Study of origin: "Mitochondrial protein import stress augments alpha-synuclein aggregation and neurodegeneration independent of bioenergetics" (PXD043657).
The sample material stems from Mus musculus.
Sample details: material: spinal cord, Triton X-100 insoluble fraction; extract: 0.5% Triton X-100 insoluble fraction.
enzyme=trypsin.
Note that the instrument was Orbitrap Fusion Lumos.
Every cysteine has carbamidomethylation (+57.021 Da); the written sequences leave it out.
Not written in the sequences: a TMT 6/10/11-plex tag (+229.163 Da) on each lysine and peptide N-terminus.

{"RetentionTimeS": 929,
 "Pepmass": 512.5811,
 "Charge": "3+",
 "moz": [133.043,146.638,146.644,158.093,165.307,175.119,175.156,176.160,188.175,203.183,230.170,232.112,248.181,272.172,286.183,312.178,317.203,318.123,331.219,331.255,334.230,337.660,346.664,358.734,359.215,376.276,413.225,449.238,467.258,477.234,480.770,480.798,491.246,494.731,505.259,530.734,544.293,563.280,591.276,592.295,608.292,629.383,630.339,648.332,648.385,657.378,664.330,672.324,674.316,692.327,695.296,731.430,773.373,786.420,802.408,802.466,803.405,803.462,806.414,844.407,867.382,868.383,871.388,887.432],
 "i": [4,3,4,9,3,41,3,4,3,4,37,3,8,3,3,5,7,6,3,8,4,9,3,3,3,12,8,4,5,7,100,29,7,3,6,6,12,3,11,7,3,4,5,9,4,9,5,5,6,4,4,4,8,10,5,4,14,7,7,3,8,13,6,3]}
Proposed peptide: SCNTATCVTHR (99%)
Calculated monoisotopic mass: 1534.7183 Da; Precursor error: +2.0 ppm; Cleavages seen: 9 of 10; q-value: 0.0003; Neutral mass: 1534.721 Da
Identified fragments:
| m/z | ion |
|---|---|
| 175.12 | y1 |
| 312.18 | y2 |
| 413.23 | y3 |
| 672.32 | y5 |
| 773.37 | y6 |
| 844.41 | y7 |
| 317.20 | b1 |
| 477.23 | b2 |
| 591.28 | b3 |
| 692.33 | b4 |
| 158.09 | y1-17 |
| 674.32 | b4-18 |
| 449.24 | a2 |
| 563.28 | a3 |
| 664.33 | a4 |
| 133.04 | imm(C(cam)) |
| 230.17 | cleaved tag |